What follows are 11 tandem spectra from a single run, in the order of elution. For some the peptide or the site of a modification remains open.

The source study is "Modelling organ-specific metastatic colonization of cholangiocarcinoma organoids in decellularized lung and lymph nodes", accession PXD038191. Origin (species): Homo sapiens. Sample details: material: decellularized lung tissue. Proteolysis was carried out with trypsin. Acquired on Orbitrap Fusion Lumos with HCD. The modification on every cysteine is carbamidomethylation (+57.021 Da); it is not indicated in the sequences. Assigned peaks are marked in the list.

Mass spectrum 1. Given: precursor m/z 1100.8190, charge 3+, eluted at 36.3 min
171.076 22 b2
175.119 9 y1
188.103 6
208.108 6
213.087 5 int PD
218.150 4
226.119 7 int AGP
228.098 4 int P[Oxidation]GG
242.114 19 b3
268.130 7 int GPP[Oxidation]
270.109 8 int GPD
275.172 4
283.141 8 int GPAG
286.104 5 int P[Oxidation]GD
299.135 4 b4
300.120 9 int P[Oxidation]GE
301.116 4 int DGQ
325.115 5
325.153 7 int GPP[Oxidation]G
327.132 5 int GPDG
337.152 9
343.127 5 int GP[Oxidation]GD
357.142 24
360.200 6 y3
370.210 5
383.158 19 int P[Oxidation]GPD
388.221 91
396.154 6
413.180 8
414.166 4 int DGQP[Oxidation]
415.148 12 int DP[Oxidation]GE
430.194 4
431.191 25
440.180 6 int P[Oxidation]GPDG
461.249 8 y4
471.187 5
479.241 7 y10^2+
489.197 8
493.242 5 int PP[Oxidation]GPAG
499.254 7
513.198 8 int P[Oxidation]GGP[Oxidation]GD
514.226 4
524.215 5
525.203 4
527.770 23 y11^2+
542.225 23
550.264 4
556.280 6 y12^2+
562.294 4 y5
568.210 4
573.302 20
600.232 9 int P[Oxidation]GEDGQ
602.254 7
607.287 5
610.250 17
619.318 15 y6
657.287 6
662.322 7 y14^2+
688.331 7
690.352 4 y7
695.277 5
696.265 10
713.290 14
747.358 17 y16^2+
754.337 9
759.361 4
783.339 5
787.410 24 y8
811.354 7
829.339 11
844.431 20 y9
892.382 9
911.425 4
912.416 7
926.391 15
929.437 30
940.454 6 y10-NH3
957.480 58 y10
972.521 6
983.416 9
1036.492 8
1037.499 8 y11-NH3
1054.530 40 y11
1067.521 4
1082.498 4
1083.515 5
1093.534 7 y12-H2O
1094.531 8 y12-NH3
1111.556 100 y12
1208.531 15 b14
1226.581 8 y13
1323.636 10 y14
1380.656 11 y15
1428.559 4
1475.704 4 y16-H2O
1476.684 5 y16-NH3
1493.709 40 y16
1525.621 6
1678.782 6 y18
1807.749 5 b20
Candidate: GP[Oxidation]AGPP[Oxidation]GGP[Oxidation]GDKGDP[Oxidation]GEDGQP[Oxidation]GPDGPP[Oxidation]GPAGTTGQR
Estimated confidence: 55%
Other contenders: GPAGP[Oxidation]P[Oxidation]GGP[Oxidation]GDKGDP[Oxidation]GEDGQP[Oxidation]GPDGPP[Oxidation]GPAGTTGQR, probability 10%

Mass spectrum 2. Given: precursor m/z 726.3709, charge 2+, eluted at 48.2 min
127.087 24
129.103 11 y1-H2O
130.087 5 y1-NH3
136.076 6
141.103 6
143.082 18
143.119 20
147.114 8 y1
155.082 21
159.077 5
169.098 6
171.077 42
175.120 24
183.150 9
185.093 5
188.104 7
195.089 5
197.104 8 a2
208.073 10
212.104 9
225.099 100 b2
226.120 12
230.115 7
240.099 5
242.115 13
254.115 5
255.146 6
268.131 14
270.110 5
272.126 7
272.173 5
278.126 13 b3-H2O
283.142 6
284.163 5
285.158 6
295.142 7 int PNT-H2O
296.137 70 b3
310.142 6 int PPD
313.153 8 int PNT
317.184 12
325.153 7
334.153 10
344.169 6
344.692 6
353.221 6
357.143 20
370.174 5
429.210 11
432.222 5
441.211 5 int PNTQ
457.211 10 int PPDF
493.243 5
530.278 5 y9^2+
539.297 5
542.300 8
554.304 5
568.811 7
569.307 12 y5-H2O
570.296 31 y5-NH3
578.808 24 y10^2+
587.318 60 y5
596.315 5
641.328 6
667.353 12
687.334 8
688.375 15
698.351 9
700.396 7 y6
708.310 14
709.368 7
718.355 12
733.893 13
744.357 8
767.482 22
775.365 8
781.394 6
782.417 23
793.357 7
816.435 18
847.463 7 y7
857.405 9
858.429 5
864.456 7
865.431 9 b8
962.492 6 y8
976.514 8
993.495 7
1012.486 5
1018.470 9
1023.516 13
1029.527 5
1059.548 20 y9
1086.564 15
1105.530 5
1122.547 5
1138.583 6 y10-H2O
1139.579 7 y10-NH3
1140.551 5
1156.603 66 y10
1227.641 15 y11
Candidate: SHAPPDFLPNTQK
Estimated confidence: 99%
Chemical formula: C65H98N18O20 | Theoretical neutral mass: 1450.7205 Da | Precursor error: +4.7 ppm | From protein: Collagen alpha-6(VI) chain (COL6A6, A6NMZ7) | Species: Homo sapiens | Order taken from the database: S1-H2, P9-Q12

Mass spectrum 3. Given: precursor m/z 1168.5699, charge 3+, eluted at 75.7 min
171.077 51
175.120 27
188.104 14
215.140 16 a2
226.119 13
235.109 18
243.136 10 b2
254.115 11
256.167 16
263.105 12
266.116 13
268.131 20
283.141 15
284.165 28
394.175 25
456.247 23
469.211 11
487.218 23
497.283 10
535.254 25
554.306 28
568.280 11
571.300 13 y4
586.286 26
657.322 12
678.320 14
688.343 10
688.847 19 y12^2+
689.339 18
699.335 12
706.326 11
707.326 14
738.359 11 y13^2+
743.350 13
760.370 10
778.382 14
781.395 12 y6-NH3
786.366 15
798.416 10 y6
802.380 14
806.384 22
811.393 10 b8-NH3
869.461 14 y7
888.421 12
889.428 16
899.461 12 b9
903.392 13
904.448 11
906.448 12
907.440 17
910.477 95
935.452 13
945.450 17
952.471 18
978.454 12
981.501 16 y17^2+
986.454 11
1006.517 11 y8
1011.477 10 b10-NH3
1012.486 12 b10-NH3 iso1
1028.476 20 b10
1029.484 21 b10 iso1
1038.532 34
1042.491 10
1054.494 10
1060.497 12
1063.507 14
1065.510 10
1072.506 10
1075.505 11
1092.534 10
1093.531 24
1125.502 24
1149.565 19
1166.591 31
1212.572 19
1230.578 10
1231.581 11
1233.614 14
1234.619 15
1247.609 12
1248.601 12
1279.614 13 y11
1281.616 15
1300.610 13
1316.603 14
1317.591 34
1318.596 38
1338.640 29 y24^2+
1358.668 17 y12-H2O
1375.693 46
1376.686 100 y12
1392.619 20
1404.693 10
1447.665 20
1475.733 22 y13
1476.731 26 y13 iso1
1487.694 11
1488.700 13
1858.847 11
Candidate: IEPSSSQVAEGQTLDLNCVVPGQ[Deamidated]SHAQVTWHK
Estimated confidence: 80%

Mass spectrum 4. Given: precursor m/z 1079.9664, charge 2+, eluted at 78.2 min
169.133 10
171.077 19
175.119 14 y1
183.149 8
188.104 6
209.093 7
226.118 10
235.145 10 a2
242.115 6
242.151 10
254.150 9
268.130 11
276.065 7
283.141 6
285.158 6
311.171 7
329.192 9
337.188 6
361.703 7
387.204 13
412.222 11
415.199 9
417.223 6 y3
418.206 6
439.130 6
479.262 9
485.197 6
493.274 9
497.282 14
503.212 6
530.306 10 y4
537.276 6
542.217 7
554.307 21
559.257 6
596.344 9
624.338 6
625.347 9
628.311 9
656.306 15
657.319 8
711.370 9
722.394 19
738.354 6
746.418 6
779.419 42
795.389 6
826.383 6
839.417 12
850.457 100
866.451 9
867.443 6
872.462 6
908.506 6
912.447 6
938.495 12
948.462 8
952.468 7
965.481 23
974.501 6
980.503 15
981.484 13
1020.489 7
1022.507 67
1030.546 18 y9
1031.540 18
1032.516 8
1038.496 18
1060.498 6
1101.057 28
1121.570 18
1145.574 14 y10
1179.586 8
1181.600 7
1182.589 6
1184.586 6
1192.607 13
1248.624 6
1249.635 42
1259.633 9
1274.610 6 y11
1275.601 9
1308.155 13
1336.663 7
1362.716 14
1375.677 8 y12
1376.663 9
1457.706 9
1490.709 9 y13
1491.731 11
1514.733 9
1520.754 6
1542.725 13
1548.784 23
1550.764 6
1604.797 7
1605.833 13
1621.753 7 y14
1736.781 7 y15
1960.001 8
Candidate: VYCDMN[Deamidated]TEN[Deamidated]GGWTVIQNR
Estimated confidence: 80%
Other contenders: VYCDMN[Deamidated]TENGGWTVIQN[Deamidated]R, probability 5%
From protein: Fibrinogen beta chain (FGB, P02675) | Species: Homo sapiens

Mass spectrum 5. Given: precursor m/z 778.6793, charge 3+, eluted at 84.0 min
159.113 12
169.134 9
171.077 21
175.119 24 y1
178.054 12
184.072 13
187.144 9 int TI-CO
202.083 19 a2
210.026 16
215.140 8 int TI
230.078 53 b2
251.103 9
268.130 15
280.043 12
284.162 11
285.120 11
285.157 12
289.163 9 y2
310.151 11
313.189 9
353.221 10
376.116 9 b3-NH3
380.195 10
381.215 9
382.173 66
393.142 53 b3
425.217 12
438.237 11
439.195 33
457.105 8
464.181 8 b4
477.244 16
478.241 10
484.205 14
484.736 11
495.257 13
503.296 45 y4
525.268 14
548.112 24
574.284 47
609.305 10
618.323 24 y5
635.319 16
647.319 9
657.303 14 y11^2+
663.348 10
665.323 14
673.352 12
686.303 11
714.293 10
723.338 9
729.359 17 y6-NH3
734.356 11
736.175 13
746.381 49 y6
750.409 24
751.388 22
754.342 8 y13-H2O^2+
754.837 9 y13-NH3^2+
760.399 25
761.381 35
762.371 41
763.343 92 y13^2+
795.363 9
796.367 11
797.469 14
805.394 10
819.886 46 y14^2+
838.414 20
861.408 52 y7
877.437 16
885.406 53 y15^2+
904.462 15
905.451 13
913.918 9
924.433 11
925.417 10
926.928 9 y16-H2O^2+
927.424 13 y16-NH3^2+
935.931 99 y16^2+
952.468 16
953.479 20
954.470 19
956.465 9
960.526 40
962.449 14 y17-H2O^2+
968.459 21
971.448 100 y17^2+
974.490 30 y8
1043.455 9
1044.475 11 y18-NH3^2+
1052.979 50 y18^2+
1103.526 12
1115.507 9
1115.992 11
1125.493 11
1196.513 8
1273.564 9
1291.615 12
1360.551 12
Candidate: NDYATMLPDSTEIDQDTINR + a sodium ion in place of a proton (+21.982 Da) (site open)
Estimated confidence: 90%
From protein: Collagen alpha-2(VI) chain (COL6A2, P12110) | Species: Homo sapiens

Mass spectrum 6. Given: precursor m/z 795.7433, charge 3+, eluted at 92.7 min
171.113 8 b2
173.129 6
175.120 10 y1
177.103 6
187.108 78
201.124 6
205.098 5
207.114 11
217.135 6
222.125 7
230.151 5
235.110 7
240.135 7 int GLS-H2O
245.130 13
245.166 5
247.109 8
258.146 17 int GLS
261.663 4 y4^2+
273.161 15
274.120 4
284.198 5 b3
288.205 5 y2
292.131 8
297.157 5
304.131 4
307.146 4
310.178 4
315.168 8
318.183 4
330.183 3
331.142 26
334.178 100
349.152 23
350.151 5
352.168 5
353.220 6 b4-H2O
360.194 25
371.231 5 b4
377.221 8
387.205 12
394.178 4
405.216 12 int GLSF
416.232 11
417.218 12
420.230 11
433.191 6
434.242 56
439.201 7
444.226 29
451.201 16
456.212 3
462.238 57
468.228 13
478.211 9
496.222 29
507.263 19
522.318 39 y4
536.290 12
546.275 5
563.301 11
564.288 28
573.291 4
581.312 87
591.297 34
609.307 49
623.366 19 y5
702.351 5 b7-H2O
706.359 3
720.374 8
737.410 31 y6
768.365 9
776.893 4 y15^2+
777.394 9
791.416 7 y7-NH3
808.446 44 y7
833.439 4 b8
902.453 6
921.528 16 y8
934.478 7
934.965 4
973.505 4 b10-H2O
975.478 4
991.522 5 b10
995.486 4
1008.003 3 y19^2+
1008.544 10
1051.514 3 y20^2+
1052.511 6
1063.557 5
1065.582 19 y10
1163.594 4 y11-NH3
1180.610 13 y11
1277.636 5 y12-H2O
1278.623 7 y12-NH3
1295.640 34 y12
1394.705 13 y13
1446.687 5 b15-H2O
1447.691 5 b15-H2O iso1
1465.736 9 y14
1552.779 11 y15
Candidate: LGLSFN[Deamidated]SISAVDN[Deamidated]GSLANTPHLR
Estimated confidence: 95%
Chemical formula: C103H165N29O36 | Theoretical neutral mass: 2384.1972 Da | Precursor error: +4.6 ppm | From protein: Decorin (DCN, P07585) | Species: Homo sapiens | Order taken from the database: L1-G2, F5-I8, G14-S15, P20-H21

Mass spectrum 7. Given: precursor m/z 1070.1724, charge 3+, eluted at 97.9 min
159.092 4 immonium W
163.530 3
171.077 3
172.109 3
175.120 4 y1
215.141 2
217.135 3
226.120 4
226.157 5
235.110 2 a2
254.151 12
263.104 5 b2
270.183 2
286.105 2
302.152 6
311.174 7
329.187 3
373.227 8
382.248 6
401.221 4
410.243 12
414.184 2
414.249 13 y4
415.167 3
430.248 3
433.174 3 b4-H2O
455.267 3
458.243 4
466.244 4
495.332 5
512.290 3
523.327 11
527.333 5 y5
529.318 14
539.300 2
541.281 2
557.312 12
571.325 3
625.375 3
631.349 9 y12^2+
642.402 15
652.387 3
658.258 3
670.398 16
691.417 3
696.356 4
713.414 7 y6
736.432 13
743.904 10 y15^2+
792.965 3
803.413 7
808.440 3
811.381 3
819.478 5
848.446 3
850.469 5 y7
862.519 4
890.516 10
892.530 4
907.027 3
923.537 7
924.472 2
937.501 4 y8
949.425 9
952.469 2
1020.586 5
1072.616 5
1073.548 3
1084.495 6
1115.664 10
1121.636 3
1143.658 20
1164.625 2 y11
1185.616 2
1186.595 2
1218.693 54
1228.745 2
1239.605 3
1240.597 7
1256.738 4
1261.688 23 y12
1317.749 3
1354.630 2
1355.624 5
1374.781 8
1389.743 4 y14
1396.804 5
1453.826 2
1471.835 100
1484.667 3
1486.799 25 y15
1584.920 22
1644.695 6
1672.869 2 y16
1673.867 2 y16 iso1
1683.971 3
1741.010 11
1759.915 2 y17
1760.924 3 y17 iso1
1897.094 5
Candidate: FN[Deamidated]STLGPSEEQEESWPGAPGGLSHWLPAAR
Estimated confidence: 90%
Chemical formula: C143H206N38O47 | Theoretical neutral mass: 3207.4898 Da | Precursor error: +1.7 ppm | From protein: EMILIN-1 (EMILIN1, Q9Y6C2) | Species: Homo sapiens | Order taken from the database: F1-N2, S3-E13, G17-A18, G20-L22, P27-A29

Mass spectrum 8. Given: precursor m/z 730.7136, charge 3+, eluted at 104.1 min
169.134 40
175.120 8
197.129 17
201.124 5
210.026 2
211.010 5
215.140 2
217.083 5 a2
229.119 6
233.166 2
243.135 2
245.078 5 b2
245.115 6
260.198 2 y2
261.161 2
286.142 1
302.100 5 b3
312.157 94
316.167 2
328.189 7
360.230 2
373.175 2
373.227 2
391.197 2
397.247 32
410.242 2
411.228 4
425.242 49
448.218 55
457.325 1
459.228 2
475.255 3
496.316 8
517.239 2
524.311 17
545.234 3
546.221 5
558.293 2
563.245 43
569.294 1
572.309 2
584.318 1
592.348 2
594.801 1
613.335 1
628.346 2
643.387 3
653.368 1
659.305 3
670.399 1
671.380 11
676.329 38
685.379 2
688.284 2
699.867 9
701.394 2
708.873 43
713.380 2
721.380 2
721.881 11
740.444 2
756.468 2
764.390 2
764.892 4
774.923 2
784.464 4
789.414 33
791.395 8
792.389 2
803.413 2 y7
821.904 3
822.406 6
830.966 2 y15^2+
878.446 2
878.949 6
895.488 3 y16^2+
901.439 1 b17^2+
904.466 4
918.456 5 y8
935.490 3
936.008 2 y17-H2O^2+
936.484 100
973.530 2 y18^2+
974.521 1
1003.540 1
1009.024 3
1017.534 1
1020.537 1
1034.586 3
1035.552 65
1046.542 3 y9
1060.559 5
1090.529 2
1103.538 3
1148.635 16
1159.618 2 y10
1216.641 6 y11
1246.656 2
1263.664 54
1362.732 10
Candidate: DEGVELFAIGIKN[Deamidated]ADEVELK
Estimated confidence: 80%

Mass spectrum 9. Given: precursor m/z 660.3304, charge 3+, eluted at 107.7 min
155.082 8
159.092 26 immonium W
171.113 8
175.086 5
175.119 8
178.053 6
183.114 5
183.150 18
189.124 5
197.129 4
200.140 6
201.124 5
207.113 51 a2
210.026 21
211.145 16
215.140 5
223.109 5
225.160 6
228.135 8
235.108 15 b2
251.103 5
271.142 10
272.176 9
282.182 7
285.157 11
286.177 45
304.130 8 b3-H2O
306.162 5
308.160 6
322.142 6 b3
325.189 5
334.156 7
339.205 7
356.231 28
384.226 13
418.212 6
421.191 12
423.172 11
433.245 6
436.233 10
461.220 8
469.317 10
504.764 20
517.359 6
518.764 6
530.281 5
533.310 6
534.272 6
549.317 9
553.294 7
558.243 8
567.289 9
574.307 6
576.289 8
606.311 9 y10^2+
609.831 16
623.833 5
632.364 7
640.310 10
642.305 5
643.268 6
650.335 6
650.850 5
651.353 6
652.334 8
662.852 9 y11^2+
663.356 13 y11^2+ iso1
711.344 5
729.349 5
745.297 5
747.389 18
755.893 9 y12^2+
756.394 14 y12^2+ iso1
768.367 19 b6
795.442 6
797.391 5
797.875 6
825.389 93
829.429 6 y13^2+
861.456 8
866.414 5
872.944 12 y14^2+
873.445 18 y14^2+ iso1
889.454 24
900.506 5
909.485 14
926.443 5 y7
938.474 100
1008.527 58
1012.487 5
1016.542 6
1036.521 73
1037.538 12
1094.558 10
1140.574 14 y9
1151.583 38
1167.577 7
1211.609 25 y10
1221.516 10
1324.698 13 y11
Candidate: AYSFWLATIERSEMFK
Estimated confidence: 95%
Chemical formula: C93H135N21O25S | Theoretical neutral mass: 1977.9659 Da | Precursor error: +1.8 ppm | From protein: Collagen alpha-1(IV) chain (COL4A1, P02462) | Species: Homo sapiens | Order taken from the database: A1-Y2, T8-I9, E10-K16

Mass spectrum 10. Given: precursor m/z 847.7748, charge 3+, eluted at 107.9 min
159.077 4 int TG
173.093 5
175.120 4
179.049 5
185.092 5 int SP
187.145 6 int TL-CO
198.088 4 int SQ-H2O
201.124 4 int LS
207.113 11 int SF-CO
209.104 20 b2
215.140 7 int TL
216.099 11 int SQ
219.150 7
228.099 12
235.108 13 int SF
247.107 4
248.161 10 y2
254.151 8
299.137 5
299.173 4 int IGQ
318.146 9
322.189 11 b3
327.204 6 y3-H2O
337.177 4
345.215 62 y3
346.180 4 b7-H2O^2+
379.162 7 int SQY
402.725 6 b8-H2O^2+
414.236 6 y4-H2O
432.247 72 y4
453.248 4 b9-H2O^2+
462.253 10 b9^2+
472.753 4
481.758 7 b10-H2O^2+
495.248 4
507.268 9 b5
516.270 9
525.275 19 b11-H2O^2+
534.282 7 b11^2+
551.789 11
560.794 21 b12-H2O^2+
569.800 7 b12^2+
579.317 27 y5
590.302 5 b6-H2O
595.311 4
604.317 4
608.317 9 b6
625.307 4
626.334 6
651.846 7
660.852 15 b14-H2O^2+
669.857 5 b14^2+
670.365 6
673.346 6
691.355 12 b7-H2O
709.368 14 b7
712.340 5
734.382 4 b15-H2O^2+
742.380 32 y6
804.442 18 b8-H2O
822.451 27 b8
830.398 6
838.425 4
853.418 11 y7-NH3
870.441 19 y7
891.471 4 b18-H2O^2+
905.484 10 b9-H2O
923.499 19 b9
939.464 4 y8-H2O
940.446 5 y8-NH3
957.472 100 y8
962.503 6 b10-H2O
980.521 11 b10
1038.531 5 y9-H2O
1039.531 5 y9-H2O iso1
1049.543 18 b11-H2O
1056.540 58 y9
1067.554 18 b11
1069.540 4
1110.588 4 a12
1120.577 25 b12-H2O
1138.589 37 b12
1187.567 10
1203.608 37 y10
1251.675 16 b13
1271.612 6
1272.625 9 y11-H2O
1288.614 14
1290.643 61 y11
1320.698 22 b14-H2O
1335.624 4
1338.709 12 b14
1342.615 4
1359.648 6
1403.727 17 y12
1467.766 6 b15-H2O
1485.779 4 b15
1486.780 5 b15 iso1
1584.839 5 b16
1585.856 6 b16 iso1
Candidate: AHIGQTTLTGSALSFVSQYFSPTK
Estimated confidence: 99%
Chemical formula: C115H177N29O36 | Theoretical neutral mass: 2540.2911 Da | Precursor error: +4.5 ppm | From protein: Collagen alpha-6(VI) chain (COL6A6, A6NMZ7) | Species: Homo sapiens | Order taken from the database: A1-H2, G4-Q5, T23-K24

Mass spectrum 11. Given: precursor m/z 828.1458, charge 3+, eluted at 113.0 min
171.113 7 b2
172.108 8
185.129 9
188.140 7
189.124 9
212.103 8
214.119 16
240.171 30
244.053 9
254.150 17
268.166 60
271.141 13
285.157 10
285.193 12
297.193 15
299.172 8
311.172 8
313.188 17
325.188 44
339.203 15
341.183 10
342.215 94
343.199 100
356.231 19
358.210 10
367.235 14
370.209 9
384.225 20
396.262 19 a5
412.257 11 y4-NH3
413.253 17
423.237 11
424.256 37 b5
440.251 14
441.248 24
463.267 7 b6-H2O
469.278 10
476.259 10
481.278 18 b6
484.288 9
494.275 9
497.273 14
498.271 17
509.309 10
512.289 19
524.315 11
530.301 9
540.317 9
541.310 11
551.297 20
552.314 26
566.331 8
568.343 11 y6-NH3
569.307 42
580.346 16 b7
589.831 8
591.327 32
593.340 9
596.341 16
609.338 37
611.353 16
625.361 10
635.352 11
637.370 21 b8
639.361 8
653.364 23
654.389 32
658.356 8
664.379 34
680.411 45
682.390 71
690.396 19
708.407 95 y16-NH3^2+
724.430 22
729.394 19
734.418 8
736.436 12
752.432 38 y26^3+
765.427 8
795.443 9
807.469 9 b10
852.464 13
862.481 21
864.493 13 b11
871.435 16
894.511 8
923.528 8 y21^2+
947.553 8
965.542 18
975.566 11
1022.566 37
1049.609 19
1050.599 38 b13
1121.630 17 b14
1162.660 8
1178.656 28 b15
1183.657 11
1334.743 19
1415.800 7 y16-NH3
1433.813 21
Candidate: LGGVPGVGGLGVSAGAVVPQPGAGVKPGK
Estimated confidence: 40%